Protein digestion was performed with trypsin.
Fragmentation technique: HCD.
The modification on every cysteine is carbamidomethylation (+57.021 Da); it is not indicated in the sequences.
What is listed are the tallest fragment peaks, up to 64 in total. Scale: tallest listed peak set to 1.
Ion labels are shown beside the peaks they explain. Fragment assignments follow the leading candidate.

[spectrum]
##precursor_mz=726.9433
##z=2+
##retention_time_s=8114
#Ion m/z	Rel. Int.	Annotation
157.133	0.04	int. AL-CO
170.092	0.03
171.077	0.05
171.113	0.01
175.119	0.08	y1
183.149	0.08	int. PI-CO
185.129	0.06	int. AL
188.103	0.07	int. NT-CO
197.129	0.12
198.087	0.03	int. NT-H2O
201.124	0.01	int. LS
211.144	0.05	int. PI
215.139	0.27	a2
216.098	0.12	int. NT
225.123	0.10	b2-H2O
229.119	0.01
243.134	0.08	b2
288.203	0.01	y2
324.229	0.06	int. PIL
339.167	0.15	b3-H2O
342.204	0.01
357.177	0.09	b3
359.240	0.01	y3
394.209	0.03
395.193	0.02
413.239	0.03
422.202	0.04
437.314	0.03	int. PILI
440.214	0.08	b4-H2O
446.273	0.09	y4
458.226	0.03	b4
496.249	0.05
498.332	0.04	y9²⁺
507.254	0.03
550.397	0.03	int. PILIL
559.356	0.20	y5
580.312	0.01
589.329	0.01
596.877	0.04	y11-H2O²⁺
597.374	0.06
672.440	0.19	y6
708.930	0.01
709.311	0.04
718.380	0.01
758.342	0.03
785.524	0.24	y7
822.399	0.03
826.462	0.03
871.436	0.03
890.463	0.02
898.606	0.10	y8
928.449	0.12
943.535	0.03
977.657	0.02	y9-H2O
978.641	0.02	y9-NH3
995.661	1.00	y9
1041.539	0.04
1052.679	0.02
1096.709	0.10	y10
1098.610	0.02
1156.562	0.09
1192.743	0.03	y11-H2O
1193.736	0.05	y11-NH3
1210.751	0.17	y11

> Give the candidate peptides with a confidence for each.
* EINTPILILSALR - confident, 99%

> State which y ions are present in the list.
y1, y2, y3, y4, y5, y6, y7, y8, y9, y10 and y11.

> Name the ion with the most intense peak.
What appears at m/z 995.661 is y9, namely the last 9 residues (PILILSALR), charge 1+.

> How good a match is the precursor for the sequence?
+0.6 ppm, based on a calculated m/z of 726.9429.

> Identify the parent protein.
DNA-binding response regulator (B9G79_02500, A0A1Z3N4W0, Bdellovibrio bacteriovorus), residues 70 to 82.